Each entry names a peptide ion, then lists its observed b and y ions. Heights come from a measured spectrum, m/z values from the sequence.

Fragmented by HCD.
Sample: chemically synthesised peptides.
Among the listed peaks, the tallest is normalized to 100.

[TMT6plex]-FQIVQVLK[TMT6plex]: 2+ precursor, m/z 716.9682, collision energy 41
- 376.276 / 49 y1
- 377.239 / 48 b1
- 489.360 / 39 y2
- 505.297 / 100 b2
- 588.428 / 24 y3
- 618.381 / 53 b3
- 716.487 / 63 y4
- 717.450 / 57 b4
- 815.555 / 22 y5
- 845.508 / 46 b5
- 928.639 / 8 y6
- 944.577 / 16 b6
- 1056.698 / 5 y7
- 1057.661 / 7 b7

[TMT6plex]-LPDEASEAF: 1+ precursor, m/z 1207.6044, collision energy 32
- 166.086 / 1 y1
- 237.123 / 2 y2
- 343.254 / 100 b1
- 440.307 / 4 b2
- 555.334 / 64 b3
- 684.377 / 47 b4
- 755.414 / 30 b5
- 842.446 / 26 b6
- 865.357 / 25 y8
- 971.488 / 57 b7
- 1042.525 / 34 b8

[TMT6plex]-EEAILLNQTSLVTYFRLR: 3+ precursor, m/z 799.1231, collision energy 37
- 175.119 / 48 y1
- 288.203 / 9 y2
- 359.213 / 9 b1
- 477.780 / 4 y7²⁺
- 488.255 / 17 b2
- 534.322 / 4 y8²⁺
- 559.292 / 43 b3
- 577.838 / 4 y9²⁺
- 628.362 / 4 y10²⁺
- 672.377 / 96 b4
- 692.391 / 9 y11²⁺
- 749.412 / 13 y12²⁺
- 754.436 / 9 y5
- 785.461 / 100 b5
- 805.954 / 4 y13²⁺
- 855.484 / 22 y6
- 862.496 / 9 y14²⁺
- 898.545 / 43 b6
- 954.552 / 26 y7
- 1012.588 / 22 b7
- 1019.078 / 9 y17²⁺
- 1054.583 / 9 b16²⁺
- 1067.636 / 9 y8
- 1111.125 / 13 b17²⁺
- 1140.646 / 4 b8
- 1154.668 / 13 y9
- 1255.716 / 13 y10
- 1383.774 / 4 y11
- 1441.810 / 17 b11

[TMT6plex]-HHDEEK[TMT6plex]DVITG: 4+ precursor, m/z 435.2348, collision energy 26
- 177.087 / 20 y2
- 252.648 / 1 b2²⁺
- 310.161 / 3 b3²⁺
- 367.229 / 2 b1
- 374.682 / 2 b4²⁺
- 439.204 / 2 b5²⁺
- 450.567 / 85 b7³⁺
- 483.589 / 100 b8³⁺
- 504.288 / 1 b2
- 521.284 / 30 b9³⁺
- 554.967 / 2 b10³⁺
- 675.346 / 3 b7²⁺
- 724.880 / 6 b8²⁺

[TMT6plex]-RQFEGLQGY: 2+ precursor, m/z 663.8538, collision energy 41
- 182.081 / 78 y1
- 239.103 / 29 y2
- 367.161 / 3 y3
- 386.271 / 34 b1
- 395.724 / 53 b4²⁺
- 424.235 / 90 b5²⁺
- 480.777 / 25 b6²⁺
- 514.330 / 9 b2
- 544.806 / 43 b7²⁺
- 573.317 / 6 b8²⁺
- 661.398 / 10 b3
- 790.441 / 43 b4
- 847.462 / 100 b5
- 960.546 / 44 b6
- 1088.605 / 7 b7
- 1145.626 / 4 b8

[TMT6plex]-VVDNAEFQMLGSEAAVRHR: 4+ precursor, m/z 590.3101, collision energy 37
- 175.119 / 50 y1
- 312.178 / 11 y2
- 329.239 / 26 b1
- 355.214 / 11 y6²⁺
- 419.736 / 4 y7²⁺
- 428.307 / 20 b2
- 463.252 / 7 y8²⁺
- 491.762 / 74 y9²⁺
- 543.334 / 44 b3
- 548.305 / 79 y10²⁺
- 613.825 / 100 y11²⁺
- 657.377 / 78 b4
- 677.854 / 58 y12²⁺
- 728.414 / 62 b5
- 751.388 / 65 y13²⁺
- 815.910 / 12 y14²⁺
- 857.457 / 74 b6
- 1004.525 / 8 b7

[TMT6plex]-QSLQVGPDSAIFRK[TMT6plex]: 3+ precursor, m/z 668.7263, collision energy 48
- 120.081 / 20 immonium F
- 358.229 / 87 b1
- 376.276 / 87 y1
- 445.261 / 100 b2
- 475.803 / 25 y6²⁺
- 558.345 / 59 b3
- 610.353 / 5 y9²⁺
- 679.445 / 5 y3
- 686.403 / 75 b4
- 785.472 / 15 b5
- 842.493 / 9 b6
- 950.598 / 18 y6
- 1162.678 / 5 y8
- 1219.700 / 10 y9
- 1318.768 / 6 y10

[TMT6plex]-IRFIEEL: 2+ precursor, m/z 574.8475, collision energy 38
- 132.102 / 45 y1
- 261.145 / 4 y2
- 343.254 / 18 b1
- 380.258 / 19 b4²⁺
- 444.779 / 99 b5²⁺
- 499.355 / 9 b2
- 509.300 / 100 b6²⁺
- 646.424 / 5 b3
- 759.508 / 6 b4
- 806.441 / 12 y6
- 888.550 / 19 b5
- 1017.593 / 11 b6

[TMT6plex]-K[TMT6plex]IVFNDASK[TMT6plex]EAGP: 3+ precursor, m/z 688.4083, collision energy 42
- 116.071 / 33 y1
- 173.092 / 30 y2
- 244.129 / 3 y3
- 294.218 / 72 b1²⁺
- 350.760 / 86 b2²⁺
- 400.294 / 73 b3²⁺
- 473.828 / 26 b4²⁺
- 530.850 / 19 b5²⁺
- 587.428 / 50 b1
- 588.363 / 100 b6²⁺
- 623.882 / 17 b7²⁺
- 667.398 / 12 b8²⁺
- 700.512 / 21 b2
- 730.430 / 12 y5
- 799.581 / 13 b3
- 817.462 / 19 y6
- 846.027 / 4 b9²⁺
- 888.499 / 20 y7
- 946.649 / 3 b4
- 1003.526 / 8 y8
- 1060.692 / 5 b5
- 1117.569 / 5 y9
- 1175.719 / 17 b6
- 1246.756 / 4 b7
- 1264.637 / 5 y10
- 1333.788 / 6 b8

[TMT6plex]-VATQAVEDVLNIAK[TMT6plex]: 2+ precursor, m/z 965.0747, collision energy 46
- 329.239 / 100 b1
- 376.276 / 59 y1
- 400.276 / 75 b2
- 447.313 / 45 y2
- 501.323 / 51 b3
- 560.397 / 14 y3
- 629.382 / 73 b4
- 674.440 / 14 y4
- 700.419 / 70 b5
- 787.524 / 6 y5
- 799.488 / 19 b6
- 886.592 / 3 y6
- 928.530 / 9 b7
- 1001.619 / 1 y7
- 1043.557 / 40 b8
- 1130.662 / 1 y8
- 1142.625 / 6 b9
- 1255.710 / 2 b10
- 1369.752 / 1 b11

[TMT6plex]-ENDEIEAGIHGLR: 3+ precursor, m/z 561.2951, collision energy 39
- 175.119 / 17 y1
- 241.645 / 29 y4²⁺
- 288.203 / 3 y2
- 298.187 / 4 y5²⁺
- 326.698 / 5 y6²⁺
- 345.224 / 26 y3
- 359.213 / 7 b1
- 362.217 / 8 y7²⁺
- 426.738 / 2 y8²⁺
- 473.256 / 13 b2
- 482.283 / 35 y4
- 483.280 / 8 y9²⁺
- 588.283 / 72 b3
- 595.367 / 8 y5
- 652.389 / 34 y6
- 717.325 / 100 b4
- 723.426 / 39 y7
- 830.409 / 22 b5
- 852.469 / 29 y8
- 959.452 / 9 b6
- 965.553 / 4 y9
- 1030.489 / 3 b7
- 1087.510 / 7 b8

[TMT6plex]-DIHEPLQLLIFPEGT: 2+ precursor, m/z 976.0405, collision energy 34
- 306.130 / 2 y3
- 345.197 / 9 b1
- 403.182 / 36 y4
- 458.281 / 4 b2
- 531.793 / 96 b7²⁺
- 550.251 / 14 y5
- 588.335 / 100 b8²⁺
- 595.340 / 11 b3
- 644.877 / 31 b9²⁺
- 701.419 / 6 b10²⁺
- 724.383 / 36 b4
- 821.435 / 1 b5
- 934.520 / 4 b6
- 1062.578 / 6 b7
- 1175.662 / 6 b8
- 1288.746 / 8 b9
- 1401.830 / 5 b10
- 1548.899 / 2 b11

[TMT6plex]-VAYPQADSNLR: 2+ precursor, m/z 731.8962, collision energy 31
- 175.119 / 27 y1
- 329.239 / 60 b1
- 400.276 / 64 b2
- 450.730 / 5 y8²⁺
- 489.278 / 97 y4
- 563.339 / 99 b3
- 788.450 / 14 b5
- 859.488 / 12 b6
- 900.453 / 100 y8
- 974.514 / 69 b7
- 1061.547 / 3 b8
- 1063.517 / 36 y9
- 1134.554 / 78 y10
- 1175.589 / 13 b9
- 1288.673 / 13 b10